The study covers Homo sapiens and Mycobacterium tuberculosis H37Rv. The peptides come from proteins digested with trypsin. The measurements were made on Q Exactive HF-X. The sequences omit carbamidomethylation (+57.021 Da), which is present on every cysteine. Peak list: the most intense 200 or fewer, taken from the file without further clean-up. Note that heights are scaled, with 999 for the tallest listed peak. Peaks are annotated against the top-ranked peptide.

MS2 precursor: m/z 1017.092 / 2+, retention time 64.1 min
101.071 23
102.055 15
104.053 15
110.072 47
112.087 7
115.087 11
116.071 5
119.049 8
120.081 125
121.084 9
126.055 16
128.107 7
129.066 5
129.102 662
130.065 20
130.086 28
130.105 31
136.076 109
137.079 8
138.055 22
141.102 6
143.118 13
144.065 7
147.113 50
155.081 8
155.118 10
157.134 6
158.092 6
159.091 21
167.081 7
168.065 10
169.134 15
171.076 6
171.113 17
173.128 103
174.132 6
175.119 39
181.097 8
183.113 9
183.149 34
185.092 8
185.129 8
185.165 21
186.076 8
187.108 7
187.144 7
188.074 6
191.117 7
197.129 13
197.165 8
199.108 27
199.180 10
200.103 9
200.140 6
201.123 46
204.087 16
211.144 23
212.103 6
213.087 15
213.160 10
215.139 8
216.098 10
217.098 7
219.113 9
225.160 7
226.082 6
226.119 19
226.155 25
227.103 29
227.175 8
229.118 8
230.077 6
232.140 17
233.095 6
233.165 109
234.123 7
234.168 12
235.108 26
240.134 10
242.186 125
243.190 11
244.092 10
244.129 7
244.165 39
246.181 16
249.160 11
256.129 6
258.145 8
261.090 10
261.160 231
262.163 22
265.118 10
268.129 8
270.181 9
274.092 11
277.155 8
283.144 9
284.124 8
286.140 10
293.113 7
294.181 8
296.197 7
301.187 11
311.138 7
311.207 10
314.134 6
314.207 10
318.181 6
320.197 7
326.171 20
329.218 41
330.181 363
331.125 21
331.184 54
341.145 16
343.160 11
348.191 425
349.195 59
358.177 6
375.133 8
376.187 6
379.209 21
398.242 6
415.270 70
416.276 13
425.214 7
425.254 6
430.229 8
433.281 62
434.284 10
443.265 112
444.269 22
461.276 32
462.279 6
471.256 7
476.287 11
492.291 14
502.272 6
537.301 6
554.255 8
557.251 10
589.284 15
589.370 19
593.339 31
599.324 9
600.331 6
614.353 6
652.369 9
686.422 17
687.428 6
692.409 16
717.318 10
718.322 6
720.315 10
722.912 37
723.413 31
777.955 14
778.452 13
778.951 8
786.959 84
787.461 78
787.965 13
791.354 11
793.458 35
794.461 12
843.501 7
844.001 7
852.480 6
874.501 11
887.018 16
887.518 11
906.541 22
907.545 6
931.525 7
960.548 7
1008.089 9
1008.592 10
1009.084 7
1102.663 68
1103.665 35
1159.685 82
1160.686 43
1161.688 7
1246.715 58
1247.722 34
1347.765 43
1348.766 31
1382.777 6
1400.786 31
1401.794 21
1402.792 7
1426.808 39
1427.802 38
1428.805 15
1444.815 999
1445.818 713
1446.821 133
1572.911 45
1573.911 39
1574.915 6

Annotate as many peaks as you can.
175.12 y1, 232.14 y2, 379.21 y3, 492.29 y4, 593.34 y5, 692.41 y6, 793.46 y7, 906.54 y8, 1102.66 y10, 1159.69 y11, 1246.72 y12, 1347.77 y13, 1444.82 y14, 722.91 y14(2+), 1572.91 y15, 786.96 y15(2+), 843.50 y16(2+), 887.02 y17(2+), 960.55 y18(2+), 261.16 b2, 348.19 b3, 461.28 b4, 589.37 b5, 686.42 b6, 874.50 b8, 931.53 b9, 158.09 y1-NH3, 1426.81 y14-H2O, 777.96 y15-H2O(2+), 330.18 b3-H2O, 443.27 b4-H2O, 233.17 a2, 320.20 a3, 433.28 a4, 1008.09 parent-H2O(2+), 155.08 internal GP, 169.13 internal PV-CO, 171.11 internal PT-CO, 173.13 internal SL-CO, 181.10 internal PT-H2O, 183.11 internal SL-H2O, 185.17 internal VL-CO, 187.14 internal LT-CO, 197.13 internal PV, 199.11 internal PT, 201.12 internal SL, 213.16 internal VL, 215.14 internal LT, 217.10 internal FS-H2O, 226.16 internal KP, 235.11 internal FS, 242.19 internal LK, 268.13 internal PTS-H2O, 286.14 internal PTS, 296.20 internal VLT-H2O, 311.21 internal SLK-H2O, 314.21 internal VLT, 318.18 internal LFG, 329.22 internal SLK, 343.16 internal PTSG, 476.29 internal FSLK, 112.09 immonium R-NH3, 120.08 immonium F, 121.08 immonium F iso1, 174.13 internal SL-CO iso1, 234.17 a2 iso1, 243.19 internal LK iso1, 262.16 b2 iso1, 331.18 b3-H2O iso1, 349.20 b3 iso1, 434.28 a4 iso1, 444.27 b4-H2O iso1, 462.28 b4 iso1, 687.43 b6 iso1, 723.41 y14(2+) iso1, 778.45 y15-H2O(2+) iso1, 778.95 y15-H2O(2+) iso2, 787.46 y15(2+) iso1, 787.97 y15(2+) iso2, 794.46 y7 iso1, 844.00 y16(2+) iso1, 887.52 y17(2+) iso1, 907.55 y8 iso1, 1008.59 parent-H2O(2+) iso1, 1103.67 y10 iso1, 1160.69 y11 iso1, 1161.69 y11 iso2, 1247.72 y12 iso1, 1348.77 y13 iso1, 1427.80 y14-H2O iso1, 1428.81 y14-H2O iso2, 1445.82 y14 iso1, 1446.82 y14 iso2, 1573.91 y15 iso1, 1574.92 y15 iso2

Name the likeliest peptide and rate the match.
1. LFSLKPTSGPVLTVTLFGR (confidence 99%)

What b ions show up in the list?
b2, b3, b4, b5, b6, b8 and b9.

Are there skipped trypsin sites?
No site was missed.